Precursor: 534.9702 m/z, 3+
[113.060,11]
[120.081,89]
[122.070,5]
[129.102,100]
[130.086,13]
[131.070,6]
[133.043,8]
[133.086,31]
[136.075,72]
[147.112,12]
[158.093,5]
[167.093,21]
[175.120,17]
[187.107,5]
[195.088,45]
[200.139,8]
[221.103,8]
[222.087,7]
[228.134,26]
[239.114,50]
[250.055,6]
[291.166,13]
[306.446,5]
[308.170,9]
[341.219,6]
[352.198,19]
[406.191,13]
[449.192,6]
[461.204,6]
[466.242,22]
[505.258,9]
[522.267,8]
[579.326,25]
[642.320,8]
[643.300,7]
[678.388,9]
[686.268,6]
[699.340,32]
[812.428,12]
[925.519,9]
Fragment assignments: 147.112: y1, 291.166: y3, 406.191: y4, 505.258: y5, 642.320: y6, 699.340: y7, 812.428: y8, 925.519: y9, 239.114: b2, 352.198: b3, 466.242: b4, 579.326: b5, 678.388: b6, 129.102: y1-H2O, 130.086: y1-NH3, 187.107: y2-NH3, 195.088: y4-NH3²⁺, 221.103: b2-H2O, 308.170: IGH internal, 341.219: LNI internal
Peptide matches: {"THLNIVIIGHVDSGK": "confident"}
Precursor error: -0.1 ppm | Cleavages seen: 12 of 14 | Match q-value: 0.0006 | Observed mass: 1601.889 Da

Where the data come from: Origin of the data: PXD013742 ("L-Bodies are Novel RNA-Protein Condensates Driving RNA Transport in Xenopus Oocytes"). Source species: Xenopus laevis. Proteins were digested with trypsin. Acquisition instrument: Q Exactive.